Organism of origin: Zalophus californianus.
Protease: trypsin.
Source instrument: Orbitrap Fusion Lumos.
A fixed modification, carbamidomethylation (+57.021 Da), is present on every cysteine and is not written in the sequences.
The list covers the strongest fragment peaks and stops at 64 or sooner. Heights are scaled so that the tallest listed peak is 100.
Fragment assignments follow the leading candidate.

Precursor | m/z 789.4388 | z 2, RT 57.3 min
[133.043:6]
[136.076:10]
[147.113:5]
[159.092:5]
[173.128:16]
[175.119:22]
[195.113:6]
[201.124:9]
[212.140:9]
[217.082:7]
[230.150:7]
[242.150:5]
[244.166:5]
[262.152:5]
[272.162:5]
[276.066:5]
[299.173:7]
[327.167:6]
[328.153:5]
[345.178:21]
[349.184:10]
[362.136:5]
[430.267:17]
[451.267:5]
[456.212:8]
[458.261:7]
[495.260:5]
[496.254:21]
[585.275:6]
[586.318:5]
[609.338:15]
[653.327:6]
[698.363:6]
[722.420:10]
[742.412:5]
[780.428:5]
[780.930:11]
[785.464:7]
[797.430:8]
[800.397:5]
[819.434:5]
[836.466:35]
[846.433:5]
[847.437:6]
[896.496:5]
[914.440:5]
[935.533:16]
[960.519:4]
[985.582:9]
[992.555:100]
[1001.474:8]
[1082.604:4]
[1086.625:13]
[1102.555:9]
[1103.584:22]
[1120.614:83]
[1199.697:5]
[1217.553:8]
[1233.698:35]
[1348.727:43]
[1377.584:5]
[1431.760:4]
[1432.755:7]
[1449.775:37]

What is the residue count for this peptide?
Number of residues: 14.

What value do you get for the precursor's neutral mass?
It is 1576.863 Da, since (m/z − 1.00728) × 2 gives that value.

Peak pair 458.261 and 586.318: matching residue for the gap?
The residue matching the gap of 128.057 is glutamine (Q), residue mass 128.059.

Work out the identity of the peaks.
992.56 y9+ | 1120.61 y10+ | 1348.73 y12+ | 1449.78 y13+ | 1233.70 y11+ | 836.47 y7+ | 1103.58 y10-NH3+ | 175.12 y1+ | 496.25 y4+ | 345.18 b3+ | 430.27 a4+ | 935.53 y8+ | 609.34 y5+ | 780.93 p-NH3++ | 349.18 y3+ | 722.42 y6+ | 212.14 b2-H2O+ | 230.15 b2+ | 458.26 b4+ | 299.17 internal-IQG | 217.08 internal-TD | 1432.76 y13-NH3+ | 327.17 b3-H2O+ | 780.43 p-H2O++ | 328.15 b3-NH3+ | 262.15 y2+ | 819.43 y7-NH3+ | 242.15 internal-IQ | 586.32 b5+ | 742.41 b7+ | 1431.76 y13-H2O+

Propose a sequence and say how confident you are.
KTDIQGVNLLFSSR
Probability correct: 0.99

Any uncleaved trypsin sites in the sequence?
1 left uncut: after K1.